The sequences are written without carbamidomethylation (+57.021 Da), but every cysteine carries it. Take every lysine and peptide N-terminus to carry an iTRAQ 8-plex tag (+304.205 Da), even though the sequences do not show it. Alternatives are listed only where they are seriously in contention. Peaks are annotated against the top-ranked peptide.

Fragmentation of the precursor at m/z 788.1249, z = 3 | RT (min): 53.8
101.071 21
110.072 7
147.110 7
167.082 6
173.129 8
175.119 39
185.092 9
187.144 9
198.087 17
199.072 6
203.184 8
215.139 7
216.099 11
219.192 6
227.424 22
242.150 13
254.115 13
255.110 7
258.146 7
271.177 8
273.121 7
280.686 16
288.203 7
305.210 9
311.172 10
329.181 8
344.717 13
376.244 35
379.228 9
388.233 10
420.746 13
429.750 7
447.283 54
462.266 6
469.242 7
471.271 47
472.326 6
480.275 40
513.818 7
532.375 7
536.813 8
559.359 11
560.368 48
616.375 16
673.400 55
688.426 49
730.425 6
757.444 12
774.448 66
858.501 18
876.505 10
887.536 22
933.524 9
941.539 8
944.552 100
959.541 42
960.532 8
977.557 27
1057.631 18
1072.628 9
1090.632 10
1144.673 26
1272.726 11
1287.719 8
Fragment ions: [(175.119, "y1 +R"), (288.203, "y2 +I"), (472.326, "y4 +AI"), (559.359, "y5 +S"), (616.375, "y6 +G"), (673.400, "y7 +G"), (774.448, "y8 +T"), (887.536, "y9 +L"), (944.552, "y10 +G"), (1057.631, "y11 +L"), (1144.673, "y12 +S"), (1272.726, "y13 +Q"), (376.244, "b1 +A"), (447.283, "b2 +A"), (560.368, "b3 +L"), (688.426, "b4 +Q"), (876.505, "b6 +ST"), (977.557, "b7 +T"), (1090.632, "b8 +L"), (271.177, "y2-NH3"), (757.444, "b5-H2O"), (858.501, "b6-H2O"), (959.541, "b7-H2O"), (960.532, "b7-NH3"), (1072.628, "b8-H2O"), (1287.719, "b10-H2O"), (532.375, "a3"), (187.144, "int. TL-CO"), (198.087, "int. QS-H2O"), (215.139, "int. TL"), (216.099, "int. QS"), (242.150, "int. LQ"), (258.146, "int. SLG"), (273.121, "int. GGSA"), (311.172, "int. LQS-H2O"), (329.181, "int. LQS"), (101.071, "Q immonium"), (305.210, "whole tag")]
Peptide: AALQSTTLQSLGLTGGSAIIR, high
Mods: only the fixed ones
Chemical formula: C95[13C]7H180N29[15N]O33
Calculated monoisotopic mass: 2361.3534 Da
Mass error: -0.2 ppm
Precursor neutral mass: 2361.353 Da
Order taken from the database: S5-T6, A18-I19

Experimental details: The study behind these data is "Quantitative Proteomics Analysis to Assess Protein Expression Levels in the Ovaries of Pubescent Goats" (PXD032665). The biological source of the sample is Capra hircus. Sample conditions: strain: Anhui white goat; material: ovary; itraq mix: prepubertal and pubertal ovaries. Protease used: trypsin. Instrument: Q Exactive HF.